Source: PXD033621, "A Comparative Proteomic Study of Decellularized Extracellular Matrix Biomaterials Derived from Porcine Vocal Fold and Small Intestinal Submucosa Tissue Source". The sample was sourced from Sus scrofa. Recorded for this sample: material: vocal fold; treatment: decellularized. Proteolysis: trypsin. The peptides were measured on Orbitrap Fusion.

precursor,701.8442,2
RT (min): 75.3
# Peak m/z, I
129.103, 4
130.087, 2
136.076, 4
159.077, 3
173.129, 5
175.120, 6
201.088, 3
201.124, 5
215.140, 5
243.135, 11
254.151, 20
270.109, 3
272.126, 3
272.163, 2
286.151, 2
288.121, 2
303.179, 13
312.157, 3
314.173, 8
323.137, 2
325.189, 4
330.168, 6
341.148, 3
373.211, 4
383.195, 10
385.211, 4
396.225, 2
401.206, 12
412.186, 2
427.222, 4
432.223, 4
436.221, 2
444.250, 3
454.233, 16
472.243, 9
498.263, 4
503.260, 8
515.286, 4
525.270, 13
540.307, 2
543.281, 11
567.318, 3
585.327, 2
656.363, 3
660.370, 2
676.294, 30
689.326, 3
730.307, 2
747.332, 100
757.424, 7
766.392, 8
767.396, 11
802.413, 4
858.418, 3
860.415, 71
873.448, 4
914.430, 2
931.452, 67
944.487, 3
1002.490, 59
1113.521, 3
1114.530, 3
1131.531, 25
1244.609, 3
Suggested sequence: ASLET(+27.99)AIADAEQR
Probability correct: 0.90
Elemental formula: C57H95N17O24 | Precursor error: +0.2 ppm | Bond coverage: 10 of 12 | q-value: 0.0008 | Order not shown by the fragments: A1-S2, A8-D9
Fragment assignments: 159.077 (b(2)+); 175.120 (y(1)+); 254.151 (b(3)-H2O+); 272.163 (b(3)+); 286.151 (y(2)-NH3+); 303.179 (y(2)+); 312.157 (int. SLE-H2O); 314.173 (int. T(+27.99)AI); 330.168 (int. SLE); 373.211 (a(4)+); 383.195 (b(4)-H2O+); 385.211 (int. T(+27.99)AIA); 401.206 (b(4)+); 432.223 (y(3)+); 503.260 (y(4)+); 689.326 (y(6)+); 767.396 (b(8)-H2O+); 802.413 (y(7)+); 873.448 (y(8)+); 1002.490 (y(9)+); 1113.521 (y(10)-H2O+); 1114.530 (y(10)-H2O+ isotope); 1131.531 (y(10)+); 1244.609 (y(11)+)